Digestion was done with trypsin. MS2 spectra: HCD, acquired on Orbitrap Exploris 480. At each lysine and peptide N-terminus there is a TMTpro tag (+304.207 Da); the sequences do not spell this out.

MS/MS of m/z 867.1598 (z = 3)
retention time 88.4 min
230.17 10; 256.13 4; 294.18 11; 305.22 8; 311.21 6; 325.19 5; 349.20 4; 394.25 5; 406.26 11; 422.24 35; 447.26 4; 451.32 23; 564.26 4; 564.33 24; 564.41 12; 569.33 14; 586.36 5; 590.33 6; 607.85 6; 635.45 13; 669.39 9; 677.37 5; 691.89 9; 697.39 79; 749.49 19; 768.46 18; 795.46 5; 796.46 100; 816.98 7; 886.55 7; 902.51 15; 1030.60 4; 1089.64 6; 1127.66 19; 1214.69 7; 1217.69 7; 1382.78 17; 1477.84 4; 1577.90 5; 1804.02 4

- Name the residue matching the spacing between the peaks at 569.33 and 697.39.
  The interval measures 128.06 and matches glutamine (Q), residue mass 128.06.

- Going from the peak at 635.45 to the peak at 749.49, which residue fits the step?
  Taking the difference yields 114.04, in agreement with asparagine (N), residue mass 114.04.

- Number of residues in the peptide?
  The peptide has 19 residues.

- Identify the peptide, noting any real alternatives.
  TYQVPPVQPASPGSHNALK
Match confidence: 99%

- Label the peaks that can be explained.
  y1 +K at 451.32; y2 +L at 564.41; y3 +A at 635.45; y4 +N at 749.49; y5 +H at 886.55; y7 +GS at 1030.60; y8 +P at 1127.66; y8++ at 564.33; y9 +S at 1214.69; y9++ at 607.85; y11 +PA at 1382.78; y11++ at 691.89; y15 at 1804.02; y15++ at 902.51; b1 +T at 406.26; b2 +Y at 569.33; b3 +Q at 697.39; b4 +V at 796.46; b7 +PPV at 1089.64; b8 +Q at 1217.69; a3 at 669.39; a4 at 768.46; int. PAS at 256.13; int. VPP at 294.18; int. QVP at 325.19; int. QVPP at 422.24; int. PGSHNA at 564.26; int. PPVQPA at 590.33; whole tag at 305.22

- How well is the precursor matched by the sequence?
  By calculation the m/z is 867.1544, which means an error of +6.2 ppm.

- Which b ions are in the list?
  b1, b2, b3, b4, b7 and b8.

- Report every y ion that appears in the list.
  y1, y2, y3, y4, y5, y7, y8, y9, y11 and y15.